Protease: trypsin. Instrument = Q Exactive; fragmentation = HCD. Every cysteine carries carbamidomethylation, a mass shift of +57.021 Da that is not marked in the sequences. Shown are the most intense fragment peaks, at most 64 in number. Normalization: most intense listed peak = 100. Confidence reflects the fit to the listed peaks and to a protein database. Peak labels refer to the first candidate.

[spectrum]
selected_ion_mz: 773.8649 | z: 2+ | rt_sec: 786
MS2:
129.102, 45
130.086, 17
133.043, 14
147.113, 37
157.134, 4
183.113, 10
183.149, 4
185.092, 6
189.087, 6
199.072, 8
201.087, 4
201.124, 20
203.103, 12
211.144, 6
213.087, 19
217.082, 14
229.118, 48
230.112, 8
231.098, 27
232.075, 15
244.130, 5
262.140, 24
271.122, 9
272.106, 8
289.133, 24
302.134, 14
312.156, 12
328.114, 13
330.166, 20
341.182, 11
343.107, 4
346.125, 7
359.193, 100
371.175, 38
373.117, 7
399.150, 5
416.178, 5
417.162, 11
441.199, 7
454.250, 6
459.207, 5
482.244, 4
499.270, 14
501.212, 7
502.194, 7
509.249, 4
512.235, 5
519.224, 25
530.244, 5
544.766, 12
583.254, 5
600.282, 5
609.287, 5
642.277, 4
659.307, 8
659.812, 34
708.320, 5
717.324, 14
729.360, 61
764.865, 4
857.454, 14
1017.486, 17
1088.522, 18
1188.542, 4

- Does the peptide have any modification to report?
  Yes, this peptide has deamidation on Q4.

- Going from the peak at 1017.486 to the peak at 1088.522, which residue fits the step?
  Gap of 71.036 observed, consistent with residue mass 71.037 for alanine (A).

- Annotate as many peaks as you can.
  129.102 [y1-H2O] | 130.086 [y1-NH3] | 133.043 [imm. C(cam)] | 147.113 [y1] | 183.149 [internal PL-CO] | 185.092 [internal PD-CO] | 189.087 [internal DT-CO] | 199.072 [internal DT-H2O] | 201.087 [internal Q(deam)A] | 201.124 [a2] | 203.103 [internal TQ(deam)-CO] | 211.144 [internal PL] | 213.087 [internal PD] | 217.082 [internal DT] | 229.118 [b2] | 231.098 [internal TQ(deam)] | 232.075 [internal AC] | 244.130 [y2-H2O] | 262.140 [y2] | 289.133 [internal CK] | 302.134 [internal TQ(deam)A] | 312.156 [b3-H2O] | 328.114 [internal DTQ(deam)-H2O] | 330.166 [b3] | 341.182 [y3-H2O] | 346.125 [internal DTQ(deam)] | 359.193 [y3] | 371.175 [internal PLC] | 373.117 [internal CPD] | 417.162 [internal DTQ(deam)A] | 441.199 [b4-H2O] | 459.207 [b4] | 499.270 [internal CKPL] | 501.212 [y4-H2O] | 502.194 [y4-NH3] | 509.249 [y8++] | 512.235 [b5-H2O] | 519.224 [y4] | 530.244 [b5] | 544.766 [y9++] | 583.254 [internal PLCPD] | 600.282 [y10-H2O++] | 609.287 [y10++] | 659.812 [y11++] | 708.320 [y12-H2O++] | 717.324 [y12++] | 729.360 [y6] | 764.865 [p-H2O++] | 857.454 [y7] | 1017.486 [y8] | 1088.522 [y9] | 1188.542 [b10]

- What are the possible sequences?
  * IDTQ(deam)ACKPLCPDK (99%)

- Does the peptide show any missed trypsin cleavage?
  Missed cleavages: none.